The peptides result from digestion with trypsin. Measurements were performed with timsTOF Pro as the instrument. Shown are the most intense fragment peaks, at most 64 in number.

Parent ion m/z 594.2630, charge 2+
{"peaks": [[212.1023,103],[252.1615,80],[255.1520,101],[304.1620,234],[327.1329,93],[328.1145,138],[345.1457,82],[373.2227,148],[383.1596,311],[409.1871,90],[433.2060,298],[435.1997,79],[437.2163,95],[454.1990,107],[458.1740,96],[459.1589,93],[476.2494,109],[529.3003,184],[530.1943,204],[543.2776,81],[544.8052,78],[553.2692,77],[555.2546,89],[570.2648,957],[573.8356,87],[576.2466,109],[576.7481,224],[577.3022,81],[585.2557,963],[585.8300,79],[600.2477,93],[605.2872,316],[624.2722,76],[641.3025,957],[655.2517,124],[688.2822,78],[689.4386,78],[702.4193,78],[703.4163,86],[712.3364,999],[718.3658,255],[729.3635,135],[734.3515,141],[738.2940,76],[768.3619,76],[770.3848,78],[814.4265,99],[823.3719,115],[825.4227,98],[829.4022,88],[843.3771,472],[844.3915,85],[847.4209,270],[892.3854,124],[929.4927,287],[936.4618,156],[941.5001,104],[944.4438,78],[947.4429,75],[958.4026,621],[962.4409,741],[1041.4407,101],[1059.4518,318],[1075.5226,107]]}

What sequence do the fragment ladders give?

At charge 2+, a precursor m/z of 594.2630 gives a neutral mass of 1186.511 Da.

The y ions, taken from the C-terminus, build up from water plus a proton (19.018):
y2 304.1620: +285.1442 = a gap that could be E + R, or V + W
y3 433.2060: +129.0440 = E
y4 570.2648: +137.0588 = H
y5 641.3025: +71.0377 = A
y6 712.3364: +71.0339 = A
y7 843.3771: +131.0407 = M
y8 958.4026: +115.0255 = D
y9 1059.4518: +101.0492 = T
From the last y ion to the intact peptide (MH+): 128.07 = Q

Partial sequence: QTDMAAHE{285.1442}.

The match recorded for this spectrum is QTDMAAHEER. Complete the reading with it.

ER accounts for the 285.1442 gap (calc. 285.144).
Whole peptide: calculated 1186.504 Da, measured 1186.511.

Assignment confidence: firm, 99%
Marked peaks: y2 (304.1620) | y3 (433.2060) | y4 (570.2648) | y5 (641.3025) | y6 (712.3364) | y7 (843.3771) | y8 (958.4026) | y9 (1059.4518) | b3 (345.1457) | y5-NH3 (624.2722) | y9-H2O (1041.4407) | b2-H2O (212.1023) | b3-H2O (327.1329) | b3-NH3 (328.1145) | b4-H2O (458.1740) | b4-NH3 (459.1589) | b5-NH3 (530.1943) | b6-H2O (600.2477) | b7-NH3 (738.2940) | parent-H2O++ (585.2557)